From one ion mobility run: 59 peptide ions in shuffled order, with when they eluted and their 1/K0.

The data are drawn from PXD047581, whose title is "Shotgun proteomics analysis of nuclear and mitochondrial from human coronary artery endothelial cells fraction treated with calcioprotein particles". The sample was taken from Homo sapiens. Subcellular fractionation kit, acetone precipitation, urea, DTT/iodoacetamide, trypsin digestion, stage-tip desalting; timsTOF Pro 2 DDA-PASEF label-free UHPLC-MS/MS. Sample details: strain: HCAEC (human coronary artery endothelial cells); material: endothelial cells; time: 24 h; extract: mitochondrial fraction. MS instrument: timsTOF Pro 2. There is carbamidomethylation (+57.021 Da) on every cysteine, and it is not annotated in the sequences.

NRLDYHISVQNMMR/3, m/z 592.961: 25.9 min, 1/K0 0.825
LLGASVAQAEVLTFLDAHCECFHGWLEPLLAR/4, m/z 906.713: 52.4 min, 1/K0 1.071
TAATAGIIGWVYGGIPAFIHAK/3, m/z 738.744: 51.0 min, 1/K0 1.027
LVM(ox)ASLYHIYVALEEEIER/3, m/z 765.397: 50.9 min, 1/K0 1.017
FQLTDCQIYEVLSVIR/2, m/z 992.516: 51.8 min, 1/K0 1.171
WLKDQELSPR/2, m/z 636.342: 16.4 min, 1/K0 0.951
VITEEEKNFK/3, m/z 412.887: 10.8 min, 1/K0 0.755
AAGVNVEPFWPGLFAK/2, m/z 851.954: 48.8 min, 1/K0 1.077
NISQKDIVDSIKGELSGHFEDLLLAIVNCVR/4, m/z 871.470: 53.6 min, 1/K0 1.069
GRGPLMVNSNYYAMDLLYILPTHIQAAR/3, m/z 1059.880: 50.3 min, 1/K0 1.193
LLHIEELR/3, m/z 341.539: 22.2 min, 1/K0 0.722
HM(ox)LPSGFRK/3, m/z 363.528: 8.5 min, 1/K0 0.702
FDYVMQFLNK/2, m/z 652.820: 42.2 min, 1/K0 0.940
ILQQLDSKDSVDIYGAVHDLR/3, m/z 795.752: 36.1 min, 1/K0 1.047
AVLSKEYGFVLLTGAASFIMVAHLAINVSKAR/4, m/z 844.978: 53.2 min, 1/K0 1.109
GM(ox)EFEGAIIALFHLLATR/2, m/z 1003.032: 54.0 min, 1/K0 1.287
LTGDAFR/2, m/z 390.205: 12.0 min, 1/K0 0.734
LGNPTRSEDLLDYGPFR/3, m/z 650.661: 36.8 min, 1/K0 0.841
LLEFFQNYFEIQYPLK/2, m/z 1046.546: 52.2 min, 1/K0 1.223
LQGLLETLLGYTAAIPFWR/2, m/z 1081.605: 54.5 min, 1/K0 1.375
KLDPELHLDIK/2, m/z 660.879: 24.4 min, 1/K0 0.952
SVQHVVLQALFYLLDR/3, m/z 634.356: 52.9 min, 1/K0 0.891
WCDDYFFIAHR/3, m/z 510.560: 36.2 min, 1/K0 0.791
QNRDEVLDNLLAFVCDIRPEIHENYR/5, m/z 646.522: 50.5 min, 1/K0 0.913
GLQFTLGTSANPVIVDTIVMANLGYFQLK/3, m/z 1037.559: 54.4 min, 1/K0 1.250
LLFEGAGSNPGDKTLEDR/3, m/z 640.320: 25.6 min, 1/K0 0.844
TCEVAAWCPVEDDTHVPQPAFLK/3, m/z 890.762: 40.7 min, 1/K0 0.993
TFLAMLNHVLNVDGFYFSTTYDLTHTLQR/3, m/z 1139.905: 52.9 min, 1/K0 1.337
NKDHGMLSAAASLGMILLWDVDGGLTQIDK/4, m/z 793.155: 53.8 min, 1/K0 0.872
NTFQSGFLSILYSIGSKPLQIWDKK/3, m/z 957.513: 52.5 min, 1/K0 1.150
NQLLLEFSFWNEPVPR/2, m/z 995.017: 51.2 min, 1/K0 1.250
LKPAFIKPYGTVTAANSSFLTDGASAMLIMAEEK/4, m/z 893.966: 47.7 min, 1/K0 0.991
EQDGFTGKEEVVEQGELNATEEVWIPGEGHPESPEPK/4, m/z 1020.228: 38.8 min, 1/K0 1.168
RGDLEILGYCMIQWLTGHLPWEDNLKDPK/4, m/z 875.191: 53.3 min, 1/K0 1.020
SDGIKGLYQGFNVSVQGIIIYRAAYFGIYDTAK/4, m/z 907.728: 51.0 min, 1/K0 1.098
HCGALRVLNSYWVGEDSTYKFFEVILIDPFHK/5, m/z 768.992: 51.4 min, 1/K0 1.008
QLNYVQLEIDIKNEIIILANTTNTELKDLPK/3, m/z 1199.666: 53.8 min, 1/K0 1.365
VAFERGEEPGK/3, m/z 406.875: 9.5 min, 1/K0 0.733
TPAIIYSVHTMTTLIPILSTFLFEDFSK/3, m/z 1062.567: 54.6 min, 1/K0 1.268
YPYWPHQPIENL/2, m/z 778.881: 38.6 min, 1/K0 1.022
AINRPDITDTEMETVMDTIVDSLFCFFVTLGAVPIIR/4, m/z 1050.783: 54.8 min, 1/K0 1.152
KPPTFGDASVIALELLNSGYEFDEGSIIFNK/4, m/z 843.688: 52.9 min, 1/K0 1.071
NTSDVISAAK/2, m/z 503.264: 11.4 min, 1/K0 0.788
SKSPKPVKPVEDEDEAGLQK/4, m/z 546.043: 9.8 min, 1/K0 0.847
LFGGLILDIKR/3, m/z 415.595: 39.7 min, 1/K0 0.768
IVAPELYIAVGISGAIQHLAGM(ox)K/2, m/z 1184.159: 52.7 min, 1/K0 1.452
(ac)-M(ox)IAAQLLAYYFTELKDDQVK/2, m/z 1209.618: 54.4 min, 1/K0 1.420
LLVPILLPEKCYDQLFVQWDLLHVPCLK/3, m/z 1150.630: 52.9 min, 1/K0 1.337
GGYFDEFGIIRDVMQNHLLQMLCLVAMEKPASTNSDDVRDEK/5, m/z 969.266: 53.1 min, 1/K0 1.103
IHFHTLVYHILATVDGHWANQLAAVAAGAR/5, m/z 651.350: 50.3 min, 1/K0 0.900
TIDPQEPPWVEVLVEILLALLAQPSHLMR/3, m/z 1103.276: 54.7 min, 1/K0 1.266
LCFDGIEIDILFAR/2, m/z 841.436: 52.7 min, 1/K0 1.060
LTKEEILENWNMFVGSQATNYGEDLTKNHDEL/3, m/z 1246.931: 46.4 min, 1/K0 1.149
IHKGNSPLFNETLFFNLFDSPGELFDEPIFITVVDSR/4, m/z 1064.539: 54.2 min, 1/K0 0.982
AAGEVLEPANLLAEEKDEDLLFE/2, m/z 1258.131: 49.9 min, 1/K0 1.324
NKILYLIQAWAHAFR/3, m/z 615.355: 49.5 min, 1/K0 0.888
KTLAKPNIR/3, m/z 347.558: 7.8 min, 1/K0 0.718
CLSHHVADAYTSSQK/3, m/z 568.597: 8.8 min, 1/K0 0.825
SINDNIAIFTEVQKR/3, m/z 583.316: 33.7 min, 1/K0 0.864